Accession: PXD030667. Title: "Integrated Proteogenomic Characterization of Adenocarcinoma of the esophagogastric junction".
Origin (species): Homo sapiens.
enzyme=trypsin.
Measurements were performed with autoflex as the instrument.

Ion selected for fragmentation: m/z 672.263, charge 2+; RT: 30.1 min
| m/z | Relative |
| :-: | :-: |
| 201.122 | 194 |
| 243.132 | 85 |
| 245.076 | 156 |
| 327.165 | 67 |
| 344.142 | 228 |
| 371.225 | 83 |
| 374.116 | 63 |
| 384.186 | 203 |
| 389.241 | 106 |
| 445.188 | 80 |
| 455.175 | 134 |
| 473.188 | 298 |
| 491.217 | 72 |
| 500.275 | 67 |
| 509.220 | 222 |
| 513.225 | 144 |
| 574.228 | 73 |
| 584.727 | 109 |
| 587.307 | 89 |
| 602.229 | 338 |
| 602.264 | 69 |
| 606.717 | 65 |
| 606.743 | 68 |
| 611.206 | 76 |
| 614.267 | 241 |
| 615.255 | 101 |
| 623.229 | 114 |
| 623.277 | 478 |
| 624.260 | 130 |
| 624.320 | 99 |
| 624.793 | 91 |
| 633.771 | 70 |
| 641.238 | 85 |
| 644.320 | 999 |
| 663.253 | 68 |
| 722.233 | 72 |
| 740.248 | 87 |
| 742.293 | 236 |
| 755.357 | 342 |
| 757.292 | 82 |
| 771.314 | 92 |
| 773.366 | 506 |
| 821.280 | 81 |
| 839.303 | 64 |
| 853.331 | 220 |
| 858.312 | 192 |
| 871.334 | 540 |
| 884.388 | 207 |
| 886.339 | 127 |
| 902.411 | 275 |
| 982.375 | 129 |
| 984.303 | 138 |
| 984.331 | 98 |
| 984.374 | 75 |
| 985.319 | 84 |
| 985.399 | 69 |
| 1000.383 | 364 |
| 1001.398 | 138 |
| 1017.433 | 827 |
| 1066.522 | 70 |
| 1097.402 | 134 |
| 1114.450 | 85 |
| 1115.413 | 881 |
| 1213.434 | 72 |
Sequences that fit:
  DLDEEGS[Phospho]EKEL (confidence 99%)
Formula: C51H83N12O28P; Intensity explained: 68%; Protein: 17S U2 SnRNP complex component HTATSF1 (HTATSF1, O43719); Taxon: Homo sapiens; Residues the ladder does not order: D1-L2, G6-E8, K9-E10
Annotated peaks: 644.320 -> y6-H3PO4, 1115.413 -> y9, 1017.433 -> y9-H3PO4, 871.334 -> y7, 773.366 -> y7-H3PO4, 623.277 -> parent-H3PO4 2+, 1000.383 -> y8, 602.229 -> b5, 473.188 -> b4, 902.411 -> y8-H3PO4, 742.293 -> y6, 344.142 -> b3, 509.220 -> y9-H3PO4 2+, 853.331 -> y7-H2O, 201.122 -> a2, 245.076 -> internal DE, 455.175 -> b4-H2O, 1097.402 -> y9-H2O, 982.375 -> y8-H2O, 389.241 -> y3, 587.307 -> y5-H3PO4, 641.238 -> b6-H2O, 1114.450 -> b10-H3PO4, 243.132 -> y2-H2O, 371.225 -> y3-H2O, 445.188 -> a4, 985.399 -> b9-H3PO4, 663.253 -> parent-H2O 2+, 500.275 -> y4-H2O, 606.717 -> b10 2+, 374.116 -> internal DEE